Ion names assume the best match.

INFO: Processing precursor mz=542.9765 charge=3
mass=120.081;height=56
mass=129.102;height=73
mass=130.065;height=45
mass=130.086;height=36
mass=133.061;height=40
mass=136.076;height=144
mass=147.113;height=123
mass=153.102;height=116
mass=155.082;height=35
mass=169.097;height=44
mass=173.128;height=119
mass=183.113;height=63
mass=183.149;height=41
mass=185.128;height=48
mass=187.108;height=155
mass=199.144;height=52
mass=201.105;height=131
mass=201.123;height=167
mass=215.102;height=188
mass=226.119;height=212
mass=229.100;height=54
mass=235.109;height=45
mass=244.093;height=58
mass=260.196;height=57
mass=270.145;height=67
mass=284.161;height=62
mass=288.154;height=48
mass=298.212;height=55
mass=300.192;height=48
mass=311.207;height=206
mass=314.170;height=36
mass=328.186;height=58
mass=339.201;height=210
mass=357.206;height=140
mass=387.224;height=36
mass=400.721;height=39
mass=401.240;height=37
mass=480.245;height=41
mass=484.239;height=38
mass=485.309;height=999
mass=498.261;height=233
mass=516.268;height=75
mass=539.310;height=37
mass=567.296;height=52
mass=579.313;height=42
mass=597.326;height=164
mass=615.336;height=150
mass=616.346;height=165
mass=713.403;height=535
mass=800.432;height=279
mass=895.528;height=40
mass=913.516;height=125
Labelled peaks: 147.113: y1; 260.196: y2; 485.309: y5; 616.346: y6; 713.403: y7; 357.206: y7 2+; 800.432: y8; 400.721: y8 2+; 913.516: y9; 215.102: b2; 328.186: b3; 516.268: b5; 615.336: b6; 129.102: y1-H2O; 130.086: y1-NH3; 498.261: b5-H2O; 597.326: b6-H2O; 187.108: a2; 300.192: a3; 155.082: int(PG); 173.128: int(LS-CO); 183.113: int(LS-H2O); 185.128: int(AI); 199.144: int(VV); 201.105: int(PM-CO); 201.123: int(LS); 226.119: int(PGA); 229.100: int(PM); 270.145: int(STV-H2O); 288.154: int(STV); 339.201: int(PGAI); 387.224: int(STVV); 401.240: int(LSTV); 567.296: int(PMPGAI)
Rank 1: VDLSTVVLSPMPGAIK (near certain)
Mods: none; Elemental formula: C73H127N17O22S; Calculated monoisotopic mass: 1625.9062 Da; Matched intensity: 81%; Bonds covered: 11 of 15; Species: Caenorhabditis elegans

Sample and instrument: Species: Caenorhabditis elegans. Young adult worms sonicated in PTS buffer; biotinylated proteins enriched on streptavidin agarose; reduced, alkylated, trypsin digested, detergent removed, C18 desalted. Protease for the digest: trypsin. Instrument used: Q Exactive HF. Fragmentation used: HCD.